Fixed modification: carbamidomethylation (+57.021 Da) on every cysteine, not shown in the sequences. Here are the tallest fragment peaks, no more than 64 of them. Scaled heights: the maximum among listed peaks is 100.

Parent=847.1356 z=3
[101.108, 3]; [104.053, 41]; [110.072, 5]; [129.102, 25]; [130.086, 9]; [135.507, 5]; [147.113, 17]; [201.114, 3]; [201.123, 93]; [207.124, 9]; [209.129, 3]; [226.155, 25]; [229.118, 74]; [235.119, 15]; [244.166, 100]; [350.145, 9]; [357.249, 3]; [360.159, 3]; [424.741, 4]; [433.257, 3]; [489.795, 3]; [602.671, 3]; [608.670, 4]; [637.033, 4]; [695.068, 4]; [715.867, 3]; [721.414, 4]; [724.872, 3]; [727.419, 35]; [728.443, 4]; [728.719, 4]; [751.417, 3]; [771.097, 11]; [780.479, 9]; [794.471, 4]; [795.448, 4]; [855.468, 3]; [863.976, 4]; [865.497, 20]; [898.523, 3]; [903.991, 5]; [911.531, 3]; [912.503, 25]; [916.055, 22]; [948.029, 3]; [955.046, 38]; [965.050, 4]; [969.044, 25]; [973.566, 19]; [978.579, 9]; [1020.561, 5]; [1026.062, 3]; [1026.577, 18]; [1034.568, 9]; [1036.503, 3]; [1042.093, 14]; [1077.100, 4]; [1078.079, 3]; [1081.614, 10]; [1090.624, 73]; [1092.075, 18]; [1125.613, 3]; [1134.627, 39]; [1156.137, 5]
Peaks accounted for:
147.113 y1
244.166 y2
357.249 y3
728.443 y6
865.497 y7
433.257 y7^2+
978.579 y8
489.795 y8^2+
916.055 y17^2+
973.566 y18^2+
1042.093 y19^2+
1090.624 y20^2+
727.419 y20^3+
1156.137 y21^2+
771.097 y21^3+
229.118 b2
360.159 b3
724.872 b14^2+
1092.075 b20^2+
129.102 y1-H2O
130.086 y1-NH3
226.155 y2-H2O
424.741 y7-NH3^2+
965.050 y18-NH3^2+
1081.614 y20-H2O^2+
715.867 b14-H2O^2+
1026.062 b19-H2O^2+
201.123 a2
207.124 int PH-CO
235.119 int PH
350.145 int PHD
101.108 immonium K
104.053 immonium M
110.072 immonium H
Sequence: DLMPHDLARAALSGLLHRTNIPK (prob. 0.99)
Mods: none
Molecular formula: C111H187N35O31S
Monoisotopic mass: 2538.3853 Da
Mass error: -0.1 ppm
Explained intensity: 74%
Cleavages seen: 12 of 22
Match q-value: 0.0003
Source protein: Trifunctional enzyme subunit beta, mitochondrial (Hadhb, Q99JY0)
Protein positions: 74-96
Neutral mass: 2538.385 Da
Residues the ladder does not order: D1-L2, L7-G14, R18-N20

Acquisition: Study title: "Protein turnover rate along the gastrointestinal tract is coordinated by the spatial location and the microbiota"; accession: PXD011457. The material is from Mus musculus. Recorded for this sample: fraction: SAX fraction pH 3. Protease: trypsin. Fragmentation by HCD.